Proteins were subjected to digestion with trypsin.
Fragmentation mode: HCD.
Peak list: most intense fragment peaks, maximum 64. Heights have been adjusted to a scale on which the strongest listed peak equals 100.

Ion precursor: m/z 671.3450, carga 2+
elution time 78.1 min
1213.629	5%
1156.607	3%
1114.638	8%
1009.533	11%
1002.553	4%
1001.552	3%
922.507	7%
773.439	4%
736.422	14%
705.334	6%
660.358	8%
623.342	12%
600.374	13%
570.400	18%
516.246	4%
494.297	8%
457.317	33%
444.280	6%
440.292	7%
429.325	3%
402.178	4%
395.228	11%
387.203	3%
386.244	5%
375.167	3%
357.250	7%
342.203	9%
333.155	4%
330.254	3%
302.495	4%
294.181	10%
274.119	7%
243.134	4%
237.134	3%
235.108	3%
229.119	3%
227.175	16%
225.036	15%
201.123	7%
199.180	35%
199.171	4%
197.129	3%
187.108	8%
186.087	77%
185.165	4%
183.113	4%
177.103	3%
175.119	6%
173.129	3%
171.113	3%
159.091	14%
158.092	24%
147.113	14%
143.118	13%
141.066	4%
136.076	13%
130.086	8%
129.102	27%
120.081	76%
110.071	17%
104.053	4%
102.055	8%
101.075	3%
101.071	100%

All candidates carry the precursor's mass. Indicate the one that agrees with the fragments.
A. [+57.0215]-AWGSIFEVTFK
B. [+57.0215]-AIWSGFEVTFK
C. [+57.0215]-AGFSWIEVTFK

C - [+57.0215]-AGFSWIEVTFK. The b and y ion matches total 6 for A, 6 for B and 12 for C.

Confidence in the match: 0.85
Fragment ions: 101.071 = a1; 102.055 = E immonium; 120.081 = F immonium; 129.102 = y1-H2O; 130.086 = y1-NH3; 147.113 = y1; 158.092 = a2; 159.091 = W immonium; 173.129 = internal VT-CO; 183.113 = internal VT-H2O; 186.087 = b2; 201.123 = internal VT; 229.119 = internal EV; 235.108 = internal FS; 243.134 = internal IE; 274.119 = internal SW; 294.181 = y2; 333.155 = b3; 342.203 = internal IEV; 387.203 = internal SWI; 395.228 = y3; 402.178 = b4-H2O; 494.297 = y4; 516.246 = internal SWIE; 623.342 = y5; 736.422 = y6; 922.507 = y7; 1009.533 = y8; 1156.607 = y9; 1213.629 = y10